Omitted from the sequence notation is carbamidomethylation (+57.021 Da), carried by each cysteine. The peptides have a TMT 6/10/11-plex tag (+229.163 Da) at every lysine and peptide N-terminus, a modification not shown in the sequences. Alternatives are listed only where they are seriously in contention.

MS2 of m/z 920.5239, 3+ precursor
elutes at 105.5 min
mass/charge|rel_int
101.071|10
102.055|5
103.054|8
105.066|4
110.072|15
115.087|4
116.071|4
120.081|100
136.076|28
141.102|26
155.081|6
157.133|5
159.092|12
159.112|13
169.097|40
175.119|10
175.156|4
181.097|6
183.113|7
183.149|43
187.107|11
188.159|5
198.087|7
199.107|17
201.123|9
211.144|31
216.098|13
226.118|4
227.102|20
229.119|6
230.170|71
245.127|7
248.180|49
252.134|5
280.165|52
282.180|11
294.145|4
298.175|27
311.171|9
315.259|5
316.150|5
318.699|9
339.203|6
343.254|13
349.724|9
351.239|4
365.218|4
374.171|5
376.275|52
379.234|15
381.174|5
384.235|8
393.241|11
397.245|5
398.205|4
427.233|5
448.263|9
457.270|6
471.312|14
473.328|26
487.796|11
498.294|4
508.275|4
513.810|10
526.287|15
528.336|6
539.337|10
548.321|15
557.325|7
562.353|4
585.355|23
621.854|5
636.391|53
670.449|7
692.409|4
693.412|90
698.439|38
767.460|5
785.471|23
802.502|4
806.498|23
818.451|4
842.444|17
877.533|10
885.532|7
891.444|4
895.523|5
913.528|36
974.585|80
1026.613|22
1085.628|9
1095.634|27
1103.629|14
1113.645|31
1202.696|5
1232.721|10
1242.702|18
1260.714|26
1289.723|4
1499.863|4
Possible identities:
1) LQGGLSQLSFPLSVEPALGPYK (probable, 90%)
Modifications: only the fixed ones | Mass error: -6.4 ppm | Neutral mass: 2758.550 Da | Order not shown by the fragments: P11-L12
Marked peaks: 120.08 = immonium F, 693.41 = y4, 974.59 = y7, 230.17 = whole tag, 636.39 = y3, 376.28 = y1, 280.17 = int. PLS-18, 183.15 = int. PL-28, 169.10 = int. PA, 698.44 = b5, 913.53 = b7, 211.14 = int. PL, 1113.65 = b9, 136.08 = immonium Y, 1095.63 = b9-18, 298.18 = int. PLS, 141.10 = int. PA-28, 1260.71 = b10, 806.50 = y5, 585.36 = b4, 785.47 = b6, 1026.61 = b8, 227.10 = int. EP, 1242.70 = b10-18, 199.11 = int. EP-28, 526.29 = int. PLSVE, 1103.63 = y8, 471.31 = b2, 216.10 = int. SQ, 159.11 = int. SV-28, 343.25 = b1, 282.18 = int. PAL, 487.80 = y7^2+, 187.11 = int. SV, 539.34 = y2, 101.07 = immonium Q, 1232.72 = a10, 877.53 = y6, 201.12 = int. LS, 318.70 = y3^2+, 183.11 = int. LS-18, 245.13 = int. FP, 198.09 = int. SQ-18, 885.53 = a7, 339.20 = int. PALG, 155.08 = int. GP, 528.34 = b3, 229.12 = int. VE, 102.06 = immonium E, 895.52 = b7-18, 767.46 = b6-18, 315.26 = a1, 397.25 = int. PLSV, 316.15 = int. SVE, 1202.70 = y9, 1499.86 = y12, 1289.72 = y10

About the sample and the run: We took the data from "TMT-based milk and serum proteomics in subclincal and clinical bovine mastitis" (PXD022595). The sample is from Bos taurus. Sample details: material: serum. Proteins were digested with trypsin. Source instrument: Q Exactive.